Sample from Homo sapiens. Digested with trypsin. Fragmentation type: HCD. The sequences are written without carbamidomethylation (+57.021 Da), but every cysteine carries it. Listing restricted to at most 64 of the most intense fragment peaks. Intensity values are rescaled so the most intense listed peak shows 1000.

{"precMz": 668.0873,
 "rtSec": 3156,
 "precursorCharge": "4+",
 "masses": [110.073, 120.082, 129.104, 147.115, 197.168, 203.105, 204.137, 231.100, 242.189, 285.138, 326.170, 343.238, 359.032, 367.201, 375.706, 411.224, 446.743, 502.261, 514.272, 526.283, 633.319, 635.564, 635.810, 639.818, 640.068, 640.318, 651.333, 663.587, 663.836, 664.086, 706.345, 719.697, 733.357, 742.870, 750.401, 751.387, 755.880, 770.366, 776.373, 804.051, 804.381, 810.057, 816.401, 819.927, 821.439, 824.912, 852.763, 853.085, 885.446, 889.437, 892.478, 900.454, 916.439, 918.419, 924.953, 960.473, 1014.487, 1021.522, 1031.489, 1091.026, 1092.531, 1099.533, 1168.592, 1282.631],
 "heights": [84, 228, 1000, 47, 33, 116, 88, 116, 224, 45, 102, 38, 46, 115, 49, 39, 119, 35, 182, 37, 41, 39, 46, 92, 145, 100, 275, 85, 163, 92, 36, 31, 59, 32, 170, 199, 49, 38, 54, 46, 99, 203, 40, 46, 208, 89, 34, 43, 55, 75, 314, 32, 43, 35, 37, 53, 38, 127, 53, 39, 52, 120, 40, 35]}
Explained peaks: [(147.115, "y1"), (204.137, "y2"), (367.201, "y3"), (514.272, "y4"), (651.333, "y5"), (326.170, "y5(2+)"), (750.401, "y6"), (375.706, "y6(2+)"), (821.439, "y7"), (411.224, "y7(2+)"), (892.478, "y8"), (446.743, "y8(2+)"), (1021.522, "y9"), (1168.592, "y10"), (1282.631, "y11"), (706.345, "y12(2+)"), (755.880, "y13(2+)"), (819.927, "y14(2+)"), (885.446, "y15(2+)"), (633.319, "y16(3+)"), (1099.533, "y19(2+)"), (733.357, "y19(3+)"), (776.373, "y20(3+)"), (810.057, "y21(3+)"), (639.818, "y22(4+)"), (242.189, "b2"), (343.238, "b3"), (900.454, "b8"), (1031.489, "b9"), (824.912, "b14(2+)"), (889.437, "b15(2+)"), (924.953, "b16(2+)"), (960.473, "b17(2+)"), (129.104, "y1-18"), (502.261, "y9-18(2+)"), (1091.026, "y19-17(2+)"), (742.870, "b13-17(2+)"), (816.401, "b14-17(2+)"), (916.439, "b16-17(2+)"), (663.587, "parent-18(4+)"), (663.836, "parent-17(4+)"), (203.105, "internal-TE-28"), (231.100, "internal-TE"), (285.138, "internal-HF"), (110.073, "H immonium"), (120.082, "F immonium"), (640.068, "y22(4+) isotope"), (640.318, "y22(4+) 2nd isotope"), (664.086, "parent-17(4+) isotope")]
Assignment: LKTEGNEQMKVENFEAAVHFYGK [near certain, 99%]
Calculated monoisotopic mass: 2668.2955 Da
Precursor mass error: +9.2 ppm
Explained intensity: 87%
Protein: Small glutamine-rich tetratricopeptide repeat-containing protein alpha (SGTA, O43765)
Location: 94-116
Protein's organism: Homo sapiens
Residues the ladder does not order: G5-E7